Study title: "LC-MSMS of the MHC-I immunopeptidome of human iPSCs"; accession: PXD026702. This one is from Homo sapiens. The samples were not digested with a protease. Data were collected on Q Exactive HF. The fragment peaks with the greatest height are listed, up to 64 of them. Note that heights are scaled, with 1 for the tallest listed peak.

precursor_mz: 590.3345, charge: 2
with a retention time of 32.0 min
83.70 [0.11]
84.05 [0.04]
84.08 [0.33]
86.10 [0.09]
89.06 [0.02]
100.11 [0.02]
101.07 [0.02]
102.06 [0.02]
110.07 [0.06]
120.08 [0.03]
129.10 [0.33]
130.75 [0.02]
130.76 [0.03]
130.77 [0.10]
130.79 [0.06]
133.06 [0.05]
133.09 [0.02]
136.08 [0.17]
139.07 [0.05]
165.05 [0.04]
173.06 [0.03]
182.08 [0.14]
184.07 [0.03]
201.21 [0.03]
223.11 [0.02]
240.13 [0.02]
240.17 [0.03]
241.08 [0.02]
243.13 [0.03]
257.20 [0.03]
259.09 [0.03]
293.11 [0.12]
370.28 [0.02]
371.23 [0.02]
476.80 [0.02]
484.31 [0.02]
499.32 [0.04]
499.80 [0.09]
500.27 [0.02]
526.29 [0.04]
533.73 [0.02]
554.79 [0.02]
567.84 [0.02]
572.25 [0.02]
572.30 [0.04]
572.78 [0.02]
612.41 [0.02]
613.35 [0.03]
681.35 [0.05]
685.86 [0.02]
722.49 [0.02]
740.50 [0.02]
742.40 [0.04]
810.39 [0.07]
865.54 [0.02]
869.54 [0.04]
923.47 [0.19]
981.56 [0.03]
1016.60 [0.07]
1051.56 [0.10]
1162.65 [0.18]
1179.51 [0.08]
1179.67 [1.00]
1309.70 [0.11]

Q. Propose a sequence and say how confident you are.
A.
1. KKIEKLEEY	firm, 99%

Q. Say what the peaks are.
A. 84.05 immonium E-H2O; 84.08 immonium K-NH3; 86.10 immonium L/I; 102.06 immonium E; 136.08 immonium Y; 182.08 y(1); 240.17 b(2)-NH3; 257.20 b(2); 293.11 y(2)-H2O; 370.28 b(3); 371.23 int KIE; 484.31 int IEKL; 499.32 b(4); 499.80 b(8)++; 500.27 int EKLE; 526.29 y(8)++; 681.35 y(5); 722.49 b(6)-H2O; 740.50 b(6); 810.39 y(6); 869.54 b(7); 923.47 y(7); 981.56 b(8)-NH3; 1051.56 y(8); 1179.67 precursor